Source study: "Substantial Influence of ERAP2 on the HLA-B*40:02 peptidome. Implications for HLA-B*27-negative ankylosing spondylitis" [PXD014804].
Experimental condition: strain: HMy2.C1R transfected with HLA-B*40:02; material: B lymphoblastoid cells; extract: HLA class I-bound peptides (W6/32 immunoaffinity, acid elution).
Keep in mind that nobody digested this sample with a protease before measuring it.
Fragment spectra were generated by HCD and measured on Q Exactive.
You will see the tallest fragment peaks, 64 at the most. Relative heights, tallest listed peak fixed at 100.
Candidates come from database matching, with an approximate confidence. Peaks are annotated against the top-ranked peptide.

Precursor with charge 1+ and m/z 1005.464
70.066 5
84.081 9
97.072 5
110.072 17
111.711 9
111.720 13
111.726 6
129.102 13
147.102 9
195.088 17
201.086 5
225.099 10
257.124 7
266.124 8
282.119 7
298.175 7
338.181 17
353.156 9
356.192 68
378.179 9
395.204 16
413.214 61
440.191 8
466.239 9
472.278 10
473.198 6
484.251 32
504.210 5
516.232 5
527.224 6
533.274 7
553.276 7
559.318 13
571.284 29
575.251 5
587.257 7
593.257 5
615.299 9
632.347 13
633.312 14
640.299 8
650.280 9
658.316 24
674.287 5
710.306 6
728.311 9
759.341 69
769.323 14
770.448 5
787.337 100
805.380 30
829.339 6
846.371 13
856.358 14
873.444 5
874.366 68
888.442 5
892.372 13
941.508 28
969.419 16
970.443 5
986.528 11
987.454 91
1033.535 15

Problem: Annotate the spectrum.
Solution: y3 +HSL (356.192) | y4 +G (413.214) | y5 +A (484.251) | y6 +S (571.284) | y7 +S (658.316) | y8 +F (805.380) | b2 +AE (201.086) | b6 (593.257) | b7 +G (650.280) | b8 +H (787.337) | b9 +S (874.366) | y3-18 (338.181) | y4-18 (395.204) | y5-18 (466.239) | y6-18 (553.276) | y7-18 (640.299) | b5-18 (504.210) | b6-18 (575.251) | b8-18 (769.323) | b9-18 (856.358) | a8 (759.341) | a9 (846.371) | p-18 (987.454) | int GH (195.088) | int HS (225.099) | int AGH (266.124) | int GHS (282.119) | int SAGH (353.156) | imm H (110.072)

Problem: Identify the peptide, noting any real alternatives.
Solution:
* AEFSSAGHSL, very strong, 99%

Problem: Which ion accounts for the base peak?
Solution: m/z 787.337 corresponds to b8, i.e. the first 8 residues (AEFSSAGH), charge 1+.